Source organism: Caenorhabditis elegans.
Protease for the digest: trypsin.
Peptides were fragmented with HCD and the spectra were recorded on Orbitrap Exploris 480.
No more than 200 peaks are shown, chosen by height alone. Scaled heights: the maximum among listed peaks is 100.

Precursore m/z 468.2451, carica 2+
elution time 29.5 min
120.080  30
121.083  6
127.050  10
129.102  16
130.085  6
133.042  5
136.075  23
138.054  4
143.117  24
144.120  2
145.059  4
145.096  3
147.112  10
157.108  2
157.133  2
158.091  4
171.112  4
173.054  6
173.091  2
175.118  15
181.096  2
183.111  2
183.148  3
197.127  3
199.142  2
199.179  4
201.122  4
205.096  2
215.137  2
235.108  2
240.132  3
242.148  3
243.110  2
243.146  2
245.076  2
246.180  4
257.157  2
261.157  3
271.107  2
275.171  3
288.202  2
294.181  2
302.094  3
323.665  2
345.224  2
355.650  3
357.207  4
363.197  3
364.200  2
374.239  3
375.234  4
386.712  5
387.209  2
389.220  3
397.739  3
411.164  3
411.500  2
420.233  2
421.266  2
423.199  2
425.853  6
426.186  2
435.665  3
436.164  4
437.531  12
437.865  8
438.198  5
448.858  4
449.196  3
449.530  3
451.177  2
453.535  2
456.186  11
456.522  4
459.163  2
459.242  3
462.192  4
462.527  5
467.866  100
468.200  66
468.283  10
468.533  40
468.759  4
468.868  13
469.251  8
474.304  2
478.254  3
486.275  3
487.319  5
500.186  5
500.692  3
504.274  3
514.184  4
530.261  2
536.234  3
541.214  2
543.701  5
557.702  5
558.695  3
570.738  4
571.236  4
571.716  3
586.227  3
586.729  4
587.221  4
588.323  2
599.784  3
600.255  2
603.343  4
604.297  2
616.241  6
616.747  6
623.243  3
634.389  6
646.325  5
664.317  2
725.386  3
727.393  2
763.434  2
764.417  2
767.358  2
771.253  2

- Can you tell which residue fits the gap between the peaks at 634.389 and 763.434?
  They sit 129.045 apart, and that matches glutamate (E) (residue mass 129.043).

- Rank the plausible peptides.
  GDEFIQVK, probability 0.99

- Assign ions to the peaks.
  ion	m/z
y1 +K	147.112
y2 +V	246.180
y3 +Q	374.239
y4 +I	487.319
y5 +F	634.389
y6 +E	763.434
b2 +GD	173.054
b3 +E	302.094
y1-H2O	129.102
y1-NH3	130.085
y3-NH3	357.207
a2	145.059
prec-H2O²⁺	459.242
immonium F	120.080
immonium F iso1	121.083

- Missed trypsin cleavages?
  There are none.

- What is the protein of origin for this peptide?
  Guanylate kinase (magi-1, C1P633), residues 447 to 454.